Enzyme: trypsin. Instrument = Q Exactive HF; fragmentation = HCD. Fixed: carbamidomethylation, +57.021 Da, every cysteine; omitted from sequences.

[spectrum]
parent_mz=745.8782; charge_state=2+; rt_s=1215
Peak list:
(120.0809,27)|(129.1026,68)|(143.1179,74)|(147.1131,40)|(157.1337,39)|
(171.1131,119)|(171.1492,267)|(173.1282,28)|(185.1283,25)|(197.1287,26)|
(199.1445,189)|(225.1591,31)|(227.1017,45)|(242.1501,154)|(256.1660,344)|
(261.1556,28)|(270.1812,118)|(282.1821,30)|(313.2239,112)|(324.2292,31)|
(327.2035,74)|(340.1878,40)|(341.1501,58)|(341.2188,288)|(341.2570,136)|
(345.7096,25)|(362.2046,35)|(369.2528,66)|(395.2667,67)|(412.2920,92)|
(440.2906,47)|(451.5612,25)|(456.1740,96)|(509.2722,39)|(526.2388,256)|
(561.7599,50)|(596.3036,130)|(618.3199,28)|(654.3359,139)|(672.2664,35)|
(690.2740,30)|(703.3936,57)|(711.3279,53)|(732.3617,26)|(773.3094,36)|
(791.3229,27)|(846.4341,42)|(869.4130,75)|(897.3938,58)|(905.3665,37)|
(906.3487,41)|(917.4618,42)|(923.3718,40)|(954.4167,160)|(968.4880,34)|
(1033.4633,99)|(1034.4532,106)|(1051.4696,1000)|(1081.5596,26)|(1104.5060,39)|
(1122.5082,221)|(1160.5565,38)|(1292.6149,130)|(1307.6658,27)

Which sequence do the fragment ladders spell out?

At charge 2+, a precursor m/z of 745.8782 gives a neutral mass of 1489.742 Da.

y ladder (C-terminus first), start = water + proton (19.018):
y1 147.1131: +128.0953 = K
y2 261.1556: +114.0425 = N
y3 362.2046: +101.0490 = T
y4 509.2722: +147.0676 = F
y5 596.3036: +87.0314 = S
y6 711.3279: +115.0243 = D
y 897.3938: +186.0659 = a gap consistent with W, or A + D, or E + G
y 954.4167: +57.0229 = G
y 1051.4696: +97.0529 = P
y 1122.5082: +71.0386 = A
y 1292.6149: +170.1067 = a gap consistent with A + V, or G + L/I
From: last y ion; to: whole peptide (MH+); difference: 198.13 = a gap consistent with V + V

b series (read from the N-terminus; start 1.007, a proton):
b2 199.1445: +198.1372 = a gap consistent with V + V
b3 256.1660: +57.0215 = G
b4 369.2528: +113.0868 = L/I
b5 440.2906: +71.0378 = A

Sequence with mass gaps: <gap 198.1372>GLAPG<gap 186.0659>DSFTNK. Leu and Ile weigh the same, so both are written L.

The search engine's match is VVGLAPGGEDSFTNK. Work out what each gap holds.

198.1372 = VV (calculated 198.137)
186.0659 = GE (calculated 186.064)
Peptide mass: 1489.741 Da (calculated).

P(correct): 99%
Peak annotations: {"y(10)": 1051.4696, "b(3)": 256.1660, "internal-VGLA": 341.2188, "a(2)": 171.1492, "y(10)(2+)": 526.2388, "y(11)": 1122.5082, "b(2)": 199.1445, "y(9)": 954.4167, "internal-GLA": 242.1501, "a(4)": 341.2570, "y(5)": 596.3036, "y(13)": 1292.6149, "internal-GL": 171.1131, "internal-VGL": 270.1812, "y(10)-NH3": 1034.4532, "y(10)-H2O": 1033.4633, "internal-PGGED": 456.1740, "a(5)": 412.2920, "internal-GL-CO": 143.1179, "y(1)-H2O": 129.1026, "b(4)": 369.2528, "y(8)": 897.3938, "y(6)": 711.3279, "y(11)(2+)": 561.7599, "b(5)": 440.2906, "y(1)": 147.1131, "y(11)-H2O": 1104.5060, "internal-LA-CO": 157.1337, "y(4)": 509.2722, "y(3)": 362.2046, "internal-LAP": 282.1821, "y(2)": 261.1556, "immonium F": 120.0809, "internal-LA": 185.1283}